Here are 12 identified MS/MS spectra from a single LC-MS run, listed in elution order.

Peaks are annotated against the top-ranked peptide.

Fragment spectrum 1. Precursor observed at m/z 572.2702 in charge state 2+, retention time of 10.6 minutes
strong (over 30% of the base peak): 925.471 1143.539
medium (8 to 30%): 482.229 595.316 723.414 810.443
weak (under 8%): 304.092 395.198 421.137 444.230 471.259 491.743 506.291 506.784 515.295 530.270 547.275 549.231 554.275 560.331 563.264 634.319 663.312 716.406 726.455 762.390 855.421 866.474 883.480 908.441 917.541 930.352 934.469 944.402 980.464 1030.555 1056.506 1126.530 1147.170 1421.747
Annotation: 395.198: y3, 421.137: b4, 482.229: y4, 549.231: b5, 563.264: parent-H2O++, 595.316: y5, 723.414: y6, 810.443: y7, 908.441: y8-NH3, 925.471: y8, 1056.506: y9, 1143.539: parent
Best candidate: SMDSKLSGRY
Confidence: confident, 99%
Elemental formula: C47H78N14O17S
Calculated mass: 1142.5390 Da
Error: -11.5 ppm
Backbone bonds with an ion: 7 of 9
Precursor neutral mass: 1142.526 Da

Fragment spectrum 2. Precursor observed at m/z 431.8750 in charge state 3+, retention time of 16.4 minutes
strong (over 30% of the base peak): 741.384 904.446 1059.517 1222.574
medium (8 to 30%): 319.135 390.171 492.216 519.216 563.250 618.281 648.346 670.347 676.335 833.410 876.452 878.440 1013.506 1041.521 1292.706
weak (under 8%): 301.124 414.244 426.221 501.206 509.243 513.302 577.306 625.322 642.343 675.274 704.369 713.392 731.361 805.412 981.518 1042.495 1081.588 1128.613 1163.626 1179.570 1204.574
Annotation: 301.124: y2-H2O, 319.135: y2, 390.171: y3, 492.216: int. YGRD, 501.206: y4-H2O, 519.216: y4, 563.250: b5, 618.281: y5, 648.346: a6, 676.335: b6, 731.361: y6, 876.452: a8, 904.446: b8, 1041.521: y9-H2O, 1042.495: y9-NH3, 1059.517: y9, 1204.574: y10-H2O, 1222.574: y10
Best candidate: AYGRDIVEAHY
Confidence: confident, 99%
Elemental formula: C58H84N16O18
Calculated mass: 1292.6149 Da
Error: -9.1 ppm
Backbone bonds with an ion: 7 of 10
Precursor neutral mass: 1292.603 Da

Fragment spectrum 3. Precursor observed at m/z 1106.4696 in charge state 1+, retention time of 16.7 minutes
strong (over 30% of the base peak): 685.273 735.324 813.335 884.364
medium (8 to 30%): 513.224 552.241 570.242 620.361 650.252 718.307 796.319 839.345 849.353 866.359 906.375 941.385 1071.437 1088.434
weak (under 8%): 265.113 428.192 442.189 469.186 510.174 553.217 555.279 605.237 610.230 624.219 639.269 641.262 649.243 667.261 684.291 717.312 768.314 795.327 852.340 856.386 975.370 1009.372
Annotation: 442.189: int. PTDQ, 469.186: b5, 513.224: int. PTDQA, 552.241: b6-H2O, 553.217: b6-NH3, 570.242: b6, 667.261: b7-H2O, 685.273: b7, 717.312: y7-H2O, 718.307: y7-NH3, 735.324: y7, 795.327: b8-H2O, 796.319: b8-NH3, 813.335: b8, 849.353: y8, 866.359: b9-H2O, 884.364: b9, 906.375: y9, 941.385: b10, 1088.434: parent-H2O
Best candidate: AEGNPTDQAGF
Confidence: confident, 99%
Elemental formula: C46H67N13O19
Calculated mass: 1105.4676 Da
Error: -4.8 ppm
Backbone bonds with an ion: 9 of 10
Precursor neutral mass: 1105.462 Da

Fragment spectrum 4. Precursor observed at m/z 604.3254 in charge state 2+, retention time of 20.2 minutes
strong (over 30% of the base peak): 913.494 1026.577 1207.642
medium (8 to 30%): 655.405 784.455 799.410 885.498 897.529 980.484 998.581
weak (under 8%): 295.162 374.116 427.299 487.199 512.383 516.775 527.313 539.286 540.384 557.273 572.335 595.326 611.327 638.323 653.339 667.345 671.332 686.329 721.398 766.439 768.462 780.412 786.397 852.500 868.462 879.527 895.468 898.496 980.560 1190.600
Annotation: 295.162: y2, 374.116: int. DEE, 427.299: b4, 487.199: int. LDEE, 512.383: a5, 540.384: b5, 595.326: parent-H2O++, 655.405: b6, 766.439: b7-H2O, 784.455: b7, 885.498: a8, 913.494: b8, 980.484: y8, 998.581: a9, 1026.577: b9, 1207.642: parent
Best candidate: KVKALDEELY
Confidence: confident, 99%
Elemental formula: C55H90N12O18
Calculated mass: 1206.6496 Da
Error: -11.1 ppm
Backbone bonds with an ion: 7 of 9
Precursor neutral mass: 1206.636 Da

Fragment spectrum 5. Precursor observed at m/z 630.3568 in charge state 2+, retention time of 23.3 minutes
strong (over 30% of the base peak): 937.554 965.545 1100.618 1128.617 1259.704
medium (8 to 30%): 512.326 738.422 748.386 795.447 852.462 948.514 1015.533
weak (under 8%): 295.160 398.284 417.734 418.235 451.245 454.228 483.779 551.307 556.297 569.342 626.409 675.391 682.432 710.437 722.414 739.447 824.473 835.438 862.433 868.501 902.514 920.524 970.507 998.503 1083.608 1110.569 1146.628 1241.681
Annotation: 295.160: y2, 398.284: b3, 417.734: b8-H2O++, 454.228: int. PEGGL, 512.326: b4, 556.297: b10-NH3++, 738.422: b6, 748.386: y7, 795.447: b7, 824.473: a8, 835.438: b8-NH3, 852.462: b8, 862.433: y8, 937.554: a9, 948.514: b9-NH3, 965.545: b9, 1100.618: a10, 1128.617: b10, 1259.704: parent
Best candidate: RIKNPEGGLYL
Confidence: confident, 99%
Elemental formula: C57H94N16O16
Calculated mass: 1258.7034 Da
Error: -3.4 ppm
Backbone bonds with an ion: 7 of 10
Precursor neutral mass: 1258.699 Da

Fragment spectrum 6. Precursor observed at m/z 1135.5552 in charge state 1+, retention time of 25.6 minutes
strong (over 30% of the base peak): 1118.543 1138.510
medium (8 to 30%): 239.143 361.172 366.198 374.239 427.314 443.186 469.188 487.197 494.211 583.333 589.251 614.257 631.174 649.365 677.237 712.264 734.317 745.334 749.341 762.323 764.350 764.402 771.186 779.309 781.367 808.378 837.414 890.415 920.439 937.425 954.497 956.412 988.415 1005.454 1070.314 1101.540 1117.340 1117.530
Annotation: 374.239: y3, 469.188: b4-H2O, 487.197: b4, 649.365: y5, 762.323: b6, 764.402: y6, 890.415: b7, 1117.530: parent-H2O, 1118.543: parent-NH3
Best candidate: EELDFQKNI
Confidence: confident, 99%
Elemental formula: C50H78N12O18
Calculated mass: 1134.5557 Da
Error: -6.9 ppm
Backbone bonds with an ion: 4 of 8
Precursor neutral mass: 1134.548 Da

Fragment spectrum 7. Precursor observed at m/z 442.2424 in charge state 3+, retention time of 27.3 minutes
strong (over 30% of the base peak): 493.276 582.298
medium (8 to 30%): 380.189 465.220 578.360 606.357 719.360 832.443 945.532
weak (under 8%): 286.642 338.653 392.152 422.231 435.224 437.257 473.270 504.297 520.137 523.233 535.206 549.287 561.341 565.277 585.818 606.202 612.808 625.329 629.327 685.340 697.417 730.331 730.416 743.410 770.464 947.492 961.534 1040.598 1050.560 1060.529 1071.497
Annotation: 380.189: b3, 473.270: y7++, 493.276: b4, 504.297: int. LHPR, 565.277: y4-NH3, 578.360: a5, 582.298: y4, 585.818: y9-NH3++, 606.357: b5, 719.360: y5, 743.410: b6, 832.443: y6, 945.532: y7
Best candidate: HEILLHPRYF
Confidence: probable, 90%
Elemental formula: C64H93N17O14
Calculated mass: 1323.7088 Da
Error: -2.6 ppm
Backbone bonds with an ion: 4 of 9
Precursor neutral mass: 1323.705 Da

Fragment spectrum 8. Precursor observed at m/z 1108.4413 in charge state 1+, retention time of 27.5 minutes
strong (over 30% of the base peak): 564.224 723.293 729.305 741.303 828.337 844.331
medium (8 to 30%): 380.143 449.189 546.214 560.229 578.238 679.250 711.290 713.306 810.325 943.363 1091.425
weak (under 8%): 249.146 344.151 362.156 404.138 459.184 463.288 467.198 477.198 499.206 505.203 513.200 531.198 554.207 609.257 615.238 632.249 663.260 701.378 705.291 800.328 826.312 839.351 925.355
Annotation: 380.143: b3, 459.184: b4-H2O, 477.198: b4, 513.200: y4-H2O, 560.229: b5-H2O, 564.224: int. PTYSD, 578.238: b5, 632.249: y5, 711.290: y6-H2O, 713.306: a6, 723.293: b6-H2O, 729.305: y6, 741.303: b6, 810.325: b7-H2O, 826.312: y7-H2O, 828.337: b7, 844.331: y7, 925.355: b8-H2O, 943.363: b8, 1091.425: parent-NH3
Best candidate: TYDPTYSDF
Confidence: confident, 99%
Elemental formula: C51H65N9O19
Calculated mass: 1107.4397 Da
Error: -5.1 ppm
Backbone bonds with an ion: 7 of 8
Precursor neutral mass: 1107.434 Da

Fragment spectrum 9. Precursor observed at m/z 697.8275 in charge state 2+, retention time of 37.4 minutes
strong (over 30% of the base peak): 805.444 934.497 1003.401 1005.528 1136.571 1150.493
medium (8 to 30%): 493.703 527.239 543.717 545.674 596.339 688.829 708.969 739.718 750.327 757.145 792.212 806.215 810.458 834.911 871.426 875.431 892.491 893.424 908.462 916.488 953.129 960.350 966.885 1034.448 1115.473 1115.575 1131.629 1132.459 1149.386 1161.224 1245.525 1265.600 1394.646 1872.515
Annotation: 493.703: b8-NH3++, 688.829: parent-H2O++, 805.444: y6, 916.488: y7-H2O, 934.497: y7, 1003.401: b8, 1005.528: y8, 1132.459: b9-H2O, 1136.571: y9, 1150.493: b9, 1245.525: b10-H2O, 1265.600: y10, 1394.646: parent
Best candidate: EEMAEQERFLL
Confidence: confident, 99%
Elemental formula: C60H95N15O21S
Calculated mass: 1393.6548 Da
Error: -10.3 ppm
Backbone bonds with an ion: 7 of 10
Precursor neutral mass: 1393.640 Da

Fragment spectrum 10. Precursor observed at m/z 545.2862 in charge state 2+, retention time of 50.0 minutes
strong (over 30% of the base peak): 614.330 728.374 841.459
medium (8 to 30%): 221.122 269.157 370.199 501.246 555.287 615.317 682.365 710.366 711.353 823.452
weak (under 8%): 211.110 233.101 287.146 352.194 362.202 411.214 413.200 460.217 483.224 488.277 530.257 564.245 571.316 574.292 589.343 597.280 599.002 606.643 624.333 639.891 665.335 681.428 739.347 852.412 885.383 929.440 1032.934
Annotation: 221.122: a2, 269.157: y2, 352.194: y3-H2O, 362.202: b3, 370.199: y3, 460.217: int. NLMT, 483.224: y4-H2O, 488.277: int. FINL, 501.246: y4, 571.316: b5-H2O, 589.343: b5, 614.330: y5, 710.366: y6-H2O, 711.353: y6-NH3, 728.374: y6, 823.452: y7-H2O, 841.459: y7
Best candidate: TFINLMTHI
Confidence: confident, 99%
Elemental formula: C50H80N12O13S
Calculated mass: 1088.5689 Da
Error: -10.1 ppm
Backbone bonds with an ion: 6 of 8
Precursor neutral mass: 1088.558 Da

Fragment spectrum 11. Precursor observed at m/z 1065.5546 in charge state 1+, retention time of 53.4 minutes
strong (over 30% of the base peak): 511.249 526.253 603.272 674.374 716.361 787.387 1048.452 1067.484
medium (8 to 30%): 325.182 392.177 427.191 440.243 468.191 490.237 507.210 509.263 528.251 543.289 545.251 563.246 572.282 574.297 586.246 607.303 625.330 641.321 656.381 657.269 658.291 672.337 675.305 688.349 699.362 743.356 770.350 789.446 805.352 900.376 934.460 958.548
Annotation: 325.182: int. PNL, 392.177: b3, 543.289: int. PNLAF, 586.246: b5-NH3, 603.272: b5, 674.374: y6, 716.361: b6, 770.350: b7-NH3, 787.387: b7, 934.460: b8
Best candidate: IYDPNLAFL
Confidence: confident, 99%
Elemental formula: C52H76N10O14
Calculated mass: 1064.5542 Da
Error: -6.5 ppm
Backbone bonds with an ion: 5 of 8
Precursor neutral mass: 1064.547 Da

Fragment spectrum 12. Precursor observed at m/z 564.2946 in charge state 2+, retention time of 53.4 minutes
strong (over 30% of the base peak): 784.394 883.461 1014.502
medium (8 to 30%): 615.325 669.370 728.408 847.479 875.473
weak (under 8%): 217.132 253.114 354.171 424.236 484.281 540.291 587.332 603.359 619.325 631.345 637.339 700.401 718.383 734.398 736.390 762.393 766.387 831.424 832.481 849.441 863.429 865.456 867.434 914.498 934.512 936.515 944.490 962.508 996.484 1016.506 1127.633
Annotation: 253.114: y2, 484.281: int. VDRI, 587.332: a5, 615.325: b5, 669.370: y5, 728.408: b6, 766.387: y6-H2O, 784.394: y6, 847.479: a7, 865.456: y7-H2O, 875.473: b7, 883.461: y7, 934.512: a8, 944.490: b8-H2O, 962.508: b8, 996.484: y8-H2O, 1014.502: y8
Best candidate: LMVDRIFSF
Confidence: confident, 99%
Elemental formula: C53H82N12O13S
Calculated mass: 1126.5845 Da
Error: -8.7 ppm
Backbone bonds with an ion: 8 of 8
Precursor neutral mass: 1126.575 Da

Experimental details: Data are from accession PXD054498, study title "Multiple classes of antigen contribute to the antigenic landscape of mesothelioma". The sample was prepared from Homo sapiens. Recorded for this sample: material: pleural effusion cells; clinical group: epithelioid malignant pleural mesothelioma; extract: HLA class I peptides (W6/32 immunoprecipitation). These peptides were analyzed without prior protease digestion. The spectra were recorded on Bruker Daltonics timsTOF series.